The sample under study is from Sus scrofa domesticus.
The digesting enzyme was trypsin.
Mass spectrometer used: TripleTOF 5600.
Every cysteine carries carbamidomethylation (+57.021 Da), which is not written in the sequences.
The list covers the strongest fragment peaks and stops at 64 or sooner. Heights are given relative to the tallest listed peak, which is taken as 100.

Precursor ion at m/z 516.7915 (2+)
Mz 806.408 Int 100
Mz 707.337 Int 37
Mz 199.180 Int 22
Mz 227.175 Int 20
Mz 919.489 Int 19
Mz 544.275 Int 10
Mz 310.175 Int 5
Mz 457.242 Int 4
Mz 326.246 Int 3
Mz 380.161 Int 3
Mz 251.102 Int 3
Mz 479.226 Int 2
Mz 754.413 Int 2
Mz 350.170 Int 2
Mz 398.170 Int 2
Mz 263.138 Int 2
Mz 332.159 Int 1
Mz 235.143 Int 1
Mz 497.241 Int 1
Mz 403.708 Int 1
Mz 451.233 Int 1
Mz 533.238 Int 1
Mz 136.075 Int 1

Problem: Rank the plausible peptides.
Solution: LLVYSFYK 99%

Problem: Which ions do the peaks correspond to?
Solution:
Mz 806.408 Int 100 y6
Mz 707.337 Int 37 y5
Mz 199.180 Int 22 a2
Mz 227.175 Int 20 b2
Mz 919.489 Int 19 y7
Mz 544.275 Int 10 y4
Mz 310.175 Int 5 y2
Mz 457.242 Int 4 y3
Mz 326.246 Int 3 b3
Mz 380.161 Int 3 internal YSF-H2O
Mz 251.102 Int 3 internal YS
Mz 479.226 Int 2 unknown
Mz 754.413 Int 2 unknown
Mz 350.170 Int 2 internal VYS
Mz 398.170 Int 2 internal YSF
Mz 263.138 Int 2 internal VY
Mz 332.159 Int 1 internal VYS-H2O
Mz 235.143 Int 1 internal VY-CO
Mz 497.241 Int 1 internal VYSF
Mz 403.708 Int 1 y6^2+
Mz 451.233 Int 1 unknown
Mz 533.238 Int 1 unknown
Mz 136.075 Int 1 immonium Y

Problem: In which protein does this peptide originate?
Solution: Diazepam-binding inhibitor-like 5 (A0A8W4FAB6), residues 26 to 33 (shared; other genes: 1).

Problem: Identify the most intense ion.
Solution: The m/z 806.408 peak is y6, meaning the last 6 residues (VYSFYK), charge 1+.